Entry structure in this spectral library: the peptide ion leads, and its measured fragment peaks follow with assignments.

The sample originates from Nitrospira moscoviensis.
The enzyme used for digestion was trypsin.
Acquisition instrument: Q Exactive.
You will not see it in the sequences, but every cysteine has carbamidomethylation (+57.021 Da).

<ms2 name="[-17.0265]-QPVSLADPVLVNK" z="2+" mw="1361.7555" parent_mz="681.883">
<MZ>101.070 120.080 129.102 136.075 147.112 149.059 159.113 169.096 169.133 173.128 175.119 181.097 187.107 201.123 209.091 225.042 227.101 239.095 244.129 261.155 262.154 274.185 280.164 284.087 299.060 310.211 312.155 324.154 360.223 367.194 377.180 383.187 395.189 462.267 473.306 490.263 496.272 669.430 784.436 855.474</MZ>
<abundance>12 12 29 18 17 12 25 46 11 27 18 16 19 25 36 20 15 24 11 50 13 15 31 11 19 17 13 11 21 16 100 17 24 12 27 27 27 55 14 23</abundance>
<ann>"imm(Q)" "" "y1-18" "" "y1" "" "int. VS-28" "int. VS-18" "" "int. SL-28" "" "a2" "int. VS" "int. SL" "b2" "" "" "" "y2-17" "y2" "" "" "a3" "" "" "int. PVL" "int. DPV" "" "y3" "a4" "b4-18" "" "b4" "" "y4" "b5-18" "" "y6" "" ""</ann>
</ms2>
Match confidence: 99%